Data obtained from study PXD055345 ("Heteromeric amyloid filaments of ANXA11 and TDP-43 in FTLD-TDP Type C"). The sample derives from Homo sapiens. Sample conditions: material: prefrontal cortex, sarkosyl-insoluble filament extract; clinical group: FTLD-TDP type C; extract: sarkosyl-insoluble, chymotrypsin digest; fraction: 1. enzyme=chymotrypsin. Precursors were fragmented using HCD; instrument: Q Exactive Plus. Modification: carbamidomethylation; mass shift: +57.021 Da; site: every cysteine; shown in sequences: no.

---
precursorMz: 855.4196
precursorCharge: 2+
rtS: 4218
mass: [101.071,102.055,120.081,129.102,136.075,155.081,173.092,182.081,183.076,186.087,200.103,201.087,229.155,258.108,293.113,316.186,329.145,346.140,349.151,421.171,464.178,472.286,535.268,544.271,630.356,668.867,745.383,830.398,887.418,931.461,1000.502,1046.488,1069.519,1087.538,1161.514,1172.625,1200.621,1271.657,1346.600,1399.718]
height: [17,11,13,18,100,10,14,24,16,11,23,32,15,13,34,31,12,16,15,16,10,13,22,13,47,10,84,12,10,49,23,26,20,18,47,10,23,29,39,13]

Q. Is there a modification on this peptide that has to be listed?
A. No modifications to list.

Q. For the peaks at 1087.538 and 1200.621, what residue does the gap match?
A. Observed 113.083, residue mass 113.084, matched to leucine or isoleucine (L/I).

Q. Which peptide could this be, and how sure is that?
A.
  RQVSTEEGLSLAQEY 0.99

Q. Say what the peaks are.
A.
y1 +Y: 182.081
b7: 830.398
b8 +G: 887.418
b9 +L: 1000.502
b10 +S: 1087.538
b10^2: 544.271
b11 +L: 1200.621
b12 +A: 1271.657
b13 +Q: 1399.718
y2-H2O: 293.113
y3-H2O: 421.171
b10-H2O: 1069.519
b10-H2O^2: 535.268
a11: 1172.625
internal-AQE: 329.145
immonium Q: 101.071
immonium E: 102.055
immonium Y: 136.075

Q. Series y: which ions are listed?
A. y1.

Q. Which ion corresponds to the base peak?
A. m/z 136.075 is identified as immonium Y, representing the immonium ion of tyrosine.

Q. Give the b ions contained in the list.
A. b7, b8, b9, b10, b11, b12 and b13.